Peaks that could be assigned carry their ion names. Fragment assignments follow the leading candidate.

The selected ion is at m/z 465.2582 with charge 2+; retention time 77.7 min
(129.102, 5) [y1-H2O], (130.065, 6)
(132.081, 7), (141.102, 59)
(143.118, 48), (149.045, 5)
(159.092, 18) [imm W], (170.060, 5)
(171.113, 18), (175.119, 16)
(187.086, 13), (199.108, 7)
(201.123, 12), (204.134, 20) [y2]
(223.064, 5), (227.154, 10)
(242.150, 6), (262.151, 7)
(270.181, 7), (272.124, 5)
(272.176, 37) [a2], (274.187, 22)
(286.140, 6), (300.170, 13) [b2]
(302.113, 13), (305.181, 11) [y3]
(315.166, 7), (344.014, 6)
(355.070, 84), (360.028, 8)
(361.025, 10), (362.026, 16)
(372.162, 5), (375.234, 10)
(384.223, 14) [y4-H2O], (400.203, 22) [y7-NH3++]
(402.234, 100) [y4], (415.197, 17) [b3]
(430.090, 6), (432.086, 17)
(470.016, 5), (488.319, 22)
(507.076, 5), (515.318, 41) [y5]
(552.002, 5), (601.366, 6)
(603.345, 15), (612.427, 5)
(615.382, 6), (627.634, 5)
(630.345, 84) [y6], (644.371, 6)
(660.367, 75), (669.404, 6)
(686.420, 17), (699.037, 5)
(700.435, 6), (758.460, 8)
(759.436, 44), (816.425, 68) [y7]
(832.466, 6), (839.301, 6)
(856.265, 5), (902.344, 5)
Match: IWDLPTGK
How sure: almost certain
Next best: nothing close
Mods: none | Chemical formula: C44H68N10O12 | Calculated monoisotopic mass: 928.5018 Da | Share of listed intensity explained: 39% | Bonds covered: 6 of 7 | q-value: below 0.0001 | From protein: Eukaryotic translation initiation factor 3 subunit I (CHLRE_03g194400v5, A8IWL4) | Protein's organism: Chlamydomonas reinhardtii

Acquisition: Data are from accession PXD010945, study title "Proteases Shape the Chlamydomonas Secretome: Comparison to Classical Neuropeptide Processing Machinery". The sample derives from Chlamydomonas reinhardtii. Recorded for this sample: material: soluble secretome of mating gametes; extract: SDS-PAGE gel slice, tryptic digest. Protein cleavage by trypsin. Instrument | Orbitrap Fusion.